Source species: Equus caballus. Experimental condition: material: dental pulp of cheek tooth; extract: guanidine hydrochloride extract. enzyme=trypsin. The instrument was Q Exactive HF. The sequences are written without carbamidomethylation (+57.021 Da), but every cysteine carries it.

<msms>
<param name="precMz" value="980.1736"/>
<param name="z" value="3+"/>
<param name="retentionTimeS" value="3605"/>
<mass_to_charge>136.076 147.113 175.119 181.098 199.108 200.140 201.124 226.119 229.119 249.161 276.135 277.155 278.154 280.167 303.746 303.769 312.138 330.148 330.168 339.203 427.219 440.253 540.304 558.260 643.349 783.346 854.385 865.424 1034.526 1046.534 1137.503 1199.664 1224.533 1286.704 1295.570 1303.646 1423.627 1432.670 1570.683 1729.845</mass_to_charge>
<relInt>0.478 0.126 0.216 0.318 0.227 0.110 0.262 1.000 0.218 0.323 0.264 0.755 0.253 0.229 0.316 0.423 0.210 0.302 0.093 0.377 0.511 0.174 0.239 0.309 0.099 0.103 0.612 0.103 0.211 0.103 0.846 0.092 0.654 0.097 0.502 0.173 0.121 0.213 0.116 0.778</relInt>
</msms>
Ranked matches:
  MPTVEIVTPQLPTVEAGEGRPEVTEMK (probable)
Mods: none | Precursor mass error: +5.5 ppm | Share of listed intensity explained: 33% | Cleavages seen: 9 of 26 | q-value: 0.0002 | Species: Equus caballus | Stretches of unproven order: M1-T3, V4-E5, I6-T8, P9-L11, P12-V14, A16-E18, G19-E25
Ion assignments: y1 147.113, y2 278.154, b3-H2O 312.138, b3 330.148, internal TVE 330.168, internal PQL 339.203, internal PTVE 427.219, internal TPQL 440.253, internal PTVEI 540.304, b5 558.260, y16²⁺ 865.424, y19²⁺ 1034.526, y9 1046.534, y12 1303.646, y13 1432.670, y16 1729.845